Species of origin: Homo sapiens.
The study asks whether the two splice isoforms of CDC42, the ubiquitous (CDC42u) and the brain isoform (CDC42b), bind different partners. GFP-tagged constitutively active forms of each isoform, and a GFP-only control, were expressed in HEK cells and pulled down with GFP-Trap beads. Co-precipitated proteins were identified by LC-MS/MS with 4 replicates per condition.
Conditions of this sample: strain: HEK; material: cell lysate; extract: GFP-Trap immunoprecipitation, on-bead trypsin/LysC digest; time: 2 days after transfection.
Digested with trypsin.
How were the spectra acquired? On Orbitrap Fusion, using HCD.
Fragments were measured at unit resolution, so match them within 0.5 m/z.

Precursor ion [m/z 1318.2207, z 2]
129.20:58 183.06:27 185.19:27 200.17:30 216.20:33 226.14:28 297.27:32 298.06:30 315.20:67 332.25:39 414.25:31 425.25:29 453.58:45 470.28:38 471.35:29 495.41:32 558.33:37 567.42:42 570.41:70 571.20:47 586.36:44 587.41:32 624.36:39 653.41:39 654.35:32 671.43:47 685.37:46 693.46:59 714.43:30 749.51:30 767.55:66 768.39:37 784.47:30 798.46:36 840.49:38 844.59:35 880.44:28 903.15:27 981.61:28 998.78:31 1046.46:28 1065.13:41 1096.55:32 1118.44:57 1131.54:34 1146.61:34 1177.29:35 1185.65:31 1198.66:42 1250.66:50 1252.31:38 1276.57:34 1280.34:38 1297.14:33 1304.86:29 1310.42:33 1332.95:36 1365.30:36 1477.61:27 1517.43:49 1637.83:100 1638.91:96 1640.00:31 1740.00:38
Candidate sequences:
* VTNVGSLLLTPQENESLFTFLGKK	0.90
PTMs: none
Formula: C120H195N29O37
Calculated monoisotopic mass: 2634.4269 Da
Mass error: -0.0 ppm
Explained intensity: 28%
Order not fixed by the main ion series: V1-N3, G5-S6, L9-T10, P11-L17, T19-L21, G22-K24
Peak identities: 183.06 (b2-H2O), 297.27 (b3-H2O), 315.20 (b3), 332.25 (y3), 414.25 (b4), 558.33 (b6), 653.41 (b7-H2O), 671.43 (b7), 693.46 (y6), 784.47 (b8), 840.49 (y7), 880.44 (b9-NH3), 981.61 (b10-NH3), 1637.83 (y14), 1638.91 (y14 iso1)